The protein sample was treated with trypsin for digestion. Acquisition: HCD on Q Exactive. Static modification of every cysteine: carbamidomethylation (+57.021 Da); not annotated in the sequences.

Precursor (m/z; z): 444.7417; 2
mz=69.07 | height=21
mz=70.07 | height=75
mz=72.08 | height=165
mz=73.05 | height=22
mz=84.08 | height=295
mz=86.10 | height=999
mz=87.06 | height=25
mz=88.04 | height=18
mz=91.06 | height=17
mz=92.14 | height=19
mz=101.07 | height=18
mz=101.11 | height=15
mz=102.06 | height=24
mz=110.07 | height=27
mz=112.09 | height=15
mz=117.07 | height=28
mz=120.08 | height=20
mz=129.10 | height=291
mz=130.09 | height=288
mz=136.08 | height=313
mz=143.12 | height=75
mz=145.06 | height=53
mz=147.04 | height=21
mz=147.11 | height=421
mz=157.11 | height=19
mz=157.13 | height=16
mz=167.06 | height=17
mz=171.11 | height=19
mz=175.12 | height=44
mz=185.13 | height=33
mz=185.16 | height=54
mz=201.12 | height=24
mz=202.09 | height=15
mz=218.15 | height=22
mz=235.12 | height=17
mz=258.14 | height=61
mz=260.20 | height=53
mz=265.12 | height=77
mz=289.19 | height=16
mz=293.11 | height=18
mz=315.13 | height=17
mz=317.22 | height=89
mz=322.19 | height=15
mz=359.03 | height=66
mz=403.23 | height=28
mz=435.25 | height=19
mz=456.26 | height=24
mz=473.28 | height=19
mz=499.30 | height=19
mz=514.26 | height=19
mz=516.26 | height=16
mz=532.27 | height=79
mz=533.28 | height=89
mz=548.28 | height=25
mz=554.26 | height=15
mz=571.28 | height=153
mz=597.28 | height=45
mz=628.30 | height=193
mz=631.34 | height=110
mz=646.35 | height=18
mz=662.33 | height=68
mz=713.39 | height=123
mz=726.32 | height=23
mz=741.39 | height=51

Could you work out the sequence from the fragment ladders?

From precursor m/z 444.7417 and charge 2+, the neutral mass comes to 887.469 Da.

Reading from the C-terminal end, the y series starts at water plus a proton (19.018):
y1 147.11: +128.09 = K
y2 218.15: +71.04 = A
y3 289.19: +71.04 = A
y4 403.23: +114.04 = N
y5 532.27: +129.04 = E
y6 631.34: +99.07 = V
Intact peptide (MH+) less the final y ion: 257.14 = perhaps A + W, or E + K, or R + T (order unknown)

The b ions, taken from the N-terminus, build up from a proton (1.007):
b2 145.06: +144.05 = perhaps G + S (order unknown)
b3 258.14: +113.08 = L/I

Putting the steps together: (144.05 Da)LVENAAK. This is not a full sequence. L is written for L/I.

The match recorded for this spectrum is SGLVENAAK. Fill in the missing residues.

- SG: calculated 144.053, observed 144.05
Total: 887.471 Da calculated, 887.469 Da from the precursor.

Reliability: 0.99
Explained peaks: 147.11 (y1) | 218.15 (y2) | 289.19 (y3) | 403.23 (y4) | 532.27 (y5) | 631.34 (y6) | 145.06 (b2) | 258.14 (b3) | 129.10 (y1-H2O) | 130.09 (y1-NH3) | 201.12 (y2-NH3) | 514.26 (y5-H2O) | 117.07 (a2) | 143.12 (internal GL-CO) | 171.11 (internal GL) | 315.13 (internal ENA) | 72.08 (imm. V) | 84.08 (imm. K-NH3) | 86.10 (imm. L/I) | 87.06 (imm. N) | 101.11 (imm. K) | 102.06 (imm. E)